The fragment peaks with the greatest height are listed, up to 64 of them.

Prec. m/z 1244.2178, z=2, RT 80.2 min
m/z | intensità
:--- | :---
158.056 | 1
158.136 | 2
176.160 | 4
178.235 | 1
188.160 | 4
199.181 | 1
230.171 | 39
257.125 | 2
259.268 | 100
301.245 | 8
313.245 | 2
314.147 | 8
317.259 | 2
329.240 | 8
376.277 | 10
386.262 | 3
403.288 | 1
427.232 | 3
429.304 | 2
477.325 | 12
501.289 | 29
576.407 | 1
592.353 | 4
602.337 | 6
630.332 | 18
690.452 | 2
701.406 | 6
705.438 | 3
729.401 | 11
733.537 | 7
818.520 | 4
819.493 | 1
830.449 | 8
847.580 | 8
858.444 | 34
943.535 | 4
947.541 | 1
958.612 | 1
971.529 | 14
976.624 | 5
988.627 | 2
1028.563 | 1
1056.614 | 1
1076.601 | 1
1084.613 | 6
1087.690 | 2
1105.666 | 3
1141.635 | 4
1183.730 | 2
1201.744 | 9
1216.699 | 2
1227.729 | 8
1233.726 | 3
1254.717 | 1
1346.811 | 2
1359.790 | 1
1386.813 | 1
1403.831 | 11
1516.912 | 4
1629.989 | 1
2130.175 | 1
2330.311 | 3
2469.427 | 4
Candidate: (+229.16)-VGDEVEIIGLQEENK(+229.16)K(+229.16)
Probability correct: 0.99
Modified residues: a TMT 6/10/11-plex tag on the N-terminus, a TMT 6/10/11-plex tag on K15 and a TMT 6/10/11-plex tag on K16
Elemental formula: C101[13C]12H190N23[15N]3O35
Precursor error: +0.4 ppm
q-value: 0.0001
Source protein: Elongation factor Tu (tuf, P33166)
Residues: 240-255
Precursor neutral mass: 2486.421 Da
Residues the ladder does not order: none
Fragment ions: 230.171: cleaved tag; 301.245: a_1+; 329.240: b_1+; 376.277: y_1+; 386.262: b_2+; 501.289: b_3+; 602.337: a_4+; 630.332: b_4+; 701.406: a_5+; 729.401: b_5+; 733.537: y_2+; 830.449: a_6+; 847.580: y_3+; 858.444: b_6+; 943.535: a_7+; 958.612: y_4-H2O+; 971.529: b_7+; 976.624: y_4+; 1056.614: a_8+; 1084.613: b_8+; 1105.666: y_5+; 1141.635: b_9+; 1216.699: y_6-NH3+; 1233.726: y_6+; 1254.717: b_10+; 1346.811: y_7+; 1386.813: y_8-NH3+; 1403.831: y_8+; 1516.912: y_9+; 1629.989: y_10+

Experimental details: Biological source: Bacillus subtilis PY79. Sample details: strain: PY79; material: mature spores; extract: high pH reversed-phase peptide fraction; fraction: 3. Cleaved with trypsin. Instrument used: Orbitrap Fusion.